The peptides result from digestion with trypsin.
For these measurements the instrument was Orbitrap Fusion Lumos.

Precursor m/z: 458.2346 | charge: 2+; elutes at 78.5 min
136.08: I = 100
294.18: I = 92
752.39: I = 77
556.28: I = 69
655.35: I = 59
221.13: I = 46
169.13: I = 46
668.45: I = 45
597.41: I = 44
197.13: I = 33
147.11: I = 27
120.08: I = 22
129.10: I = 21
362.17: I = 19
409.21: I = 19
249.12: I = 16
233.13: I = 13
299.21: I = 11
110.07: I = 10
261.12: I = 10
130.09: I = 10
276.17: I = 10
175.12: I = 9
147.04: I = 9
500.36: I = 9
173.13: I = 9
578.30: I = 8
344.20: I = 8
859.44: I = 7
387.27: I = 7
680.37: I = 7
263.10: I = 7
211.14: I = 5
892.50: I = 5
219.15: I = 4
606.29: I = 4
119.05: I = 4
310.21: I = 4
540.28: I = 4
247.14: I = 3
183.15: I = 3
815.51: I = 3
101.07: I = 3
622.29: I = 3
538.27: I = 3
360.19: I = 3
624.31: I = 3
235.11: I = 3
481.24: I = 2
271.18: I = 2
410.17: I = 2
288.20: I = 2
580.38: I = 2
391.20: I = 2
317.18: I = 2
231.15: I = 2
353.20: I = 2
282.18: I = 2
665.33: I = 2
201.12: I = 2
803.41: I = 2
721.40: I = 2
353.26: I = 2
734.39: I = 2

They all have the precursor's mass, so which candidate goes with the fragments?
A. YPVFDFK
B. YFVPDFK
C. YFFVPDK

Choose A, YPVFDFK. Matched b and y ions by option: 9 for A, 5 for B and 2 for C.

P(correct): 99%
Peak annotations: {"120.08": "Imm-F", "129.10": "y1-18", "130.09": "y1-17", "136.08": "Imm-Y", "147.11": "y1", "169.13": "int. PV-28", "197.13": "int. PV", "219.15": "int. VF-28", "233.13": "a2", "235.11": "int. FD-28", "247.14": "int. VF", "261.12": "b2", "263.10": "int. FD", "276.17": "y2-18", "294.18": "y2", "344.20": "int. PVF", "360.19": "b3", "362.17": "int. VFD", "391.20": "y3-18", "409.21": "y3", "538.27": "y4-18", "556.28": "y4", "606.29": "int. PVFDF", "622.29": "b5", "655.35": "y5", "734.39": "y6-18", "752.39": "y6"}
Likely co-fragmented peptide: TFAPLVLR/2 at m/z 458.78, with y1 175.12, b2 249.12, y2 288.20, y3 387.27, y4 500.36, y5 597.41, y6 668.45, y7 815.51